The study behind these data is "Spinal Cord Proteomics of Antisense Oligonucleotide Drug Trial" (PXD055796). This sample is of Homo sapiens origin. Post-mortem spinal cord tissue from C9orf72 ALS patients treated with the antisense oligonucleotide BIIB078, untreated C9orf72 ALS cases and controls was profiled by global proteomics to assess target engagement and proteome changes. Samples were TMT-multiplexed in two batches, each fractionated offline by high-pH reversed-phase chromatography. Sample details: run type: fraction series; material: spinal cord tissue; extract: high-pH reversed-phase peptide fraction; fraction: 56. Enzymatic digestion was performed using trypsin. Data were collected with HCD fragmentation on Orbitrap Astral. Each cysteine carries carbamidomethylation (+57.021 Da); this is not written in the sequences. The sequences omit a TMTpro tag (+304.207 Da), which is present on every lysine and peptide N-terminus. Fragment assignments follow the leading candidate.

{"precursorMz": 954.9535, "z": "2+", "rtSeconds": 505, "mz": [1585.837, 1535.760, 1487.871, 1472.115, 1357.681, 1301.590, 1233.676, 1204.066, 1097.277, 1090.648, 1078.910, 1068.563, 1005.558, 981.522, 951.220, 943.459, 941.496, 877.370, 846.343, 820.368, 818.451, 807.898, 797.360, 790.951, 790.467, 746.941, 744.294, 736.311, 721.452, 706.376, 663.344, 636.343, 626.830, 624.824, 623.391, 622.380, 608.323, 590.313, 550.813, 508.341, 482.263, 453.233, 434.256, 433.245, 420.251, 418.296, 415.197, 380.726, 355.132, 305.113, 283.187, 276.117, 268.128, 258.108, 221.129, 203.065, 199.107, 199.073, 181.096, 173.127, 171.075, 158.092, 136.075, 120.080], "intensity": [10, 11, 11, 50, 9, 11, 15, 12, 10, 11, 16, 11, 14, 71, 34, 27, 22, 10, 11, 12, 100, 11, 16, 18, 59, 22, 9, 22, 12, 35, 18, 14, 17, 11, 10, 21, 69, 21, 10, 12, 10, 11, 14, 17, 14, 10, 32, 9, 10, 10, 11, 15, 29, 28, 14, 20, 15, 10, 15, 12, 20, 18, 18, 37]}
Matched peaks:
| m/z | ion |
|---|---|
| 744.294 | y7 |
| 1301.590 | y12 |
| 434.256 | b1 |
| 608.323 | b3 |
| 818.451 | b5 |
| 981.522 | b6 |
| 1068.563 | b7 |
| 276.117 | y3-H2O |
| 590.313 | b3-H2O |
| 790.467 | a5 |
| 120.080 | imm. F |
| 136.075 | imm. Y |
Sequence: ESSPLYSPTFSDSTS (0.65)
Precursor neutral mass: 1907.892 Da